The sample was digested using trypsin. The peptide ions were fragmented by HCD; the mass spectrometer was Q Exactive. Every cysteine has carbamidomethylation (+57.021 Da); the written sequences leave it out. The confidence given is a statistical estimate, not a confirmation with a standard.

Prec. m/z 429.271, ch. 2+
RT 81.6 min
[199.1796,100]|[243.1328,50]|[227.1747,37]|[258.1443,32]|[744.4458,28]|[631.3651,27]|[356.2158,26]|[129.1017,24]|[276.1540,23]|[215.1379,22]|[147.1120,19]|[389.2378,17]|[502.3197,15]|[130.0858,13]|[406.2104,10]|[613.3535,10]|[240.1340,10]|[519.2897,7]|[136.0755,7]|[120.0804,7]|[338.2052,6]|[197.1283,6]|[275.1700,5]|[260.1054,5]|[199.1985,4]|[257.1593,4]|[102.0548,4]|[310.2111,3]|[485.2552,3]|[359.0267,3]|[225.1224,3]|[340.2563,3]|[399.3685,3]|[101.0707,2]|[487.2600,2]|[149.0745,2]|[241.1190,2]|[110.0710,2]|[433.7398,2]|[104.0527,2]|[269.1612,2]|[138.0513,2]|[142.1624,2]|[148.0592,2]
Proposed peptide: LIELLEK, probability 60% or ILELLEK, probability 40%
These differ only by I and L, which have the same mass.
Observed mass: 856.527 Da
Ion assignments (best match): [(102.0548, "imm(E)"), (129.1017, "y1-18"), (130.0858, "y1-17"), (147.1120, "y1"), (199.1796, "a2"), (215.1379, "internal IE-28"), (225.1224, "internal IE-18"), (227.1747, "b2"), (243.1328, "internal IE"), (258.1443, "y2-18"), (276.1540, "y2"), (338.2052, "b3-18"), (356.2158, "b3"), (389.2378, "y3"), (485.2552, "internal ELLE"), (502.3197, "y4"), (613.3535, "y5-18"), (631.3651, "y5"), (744.4458, "y6")]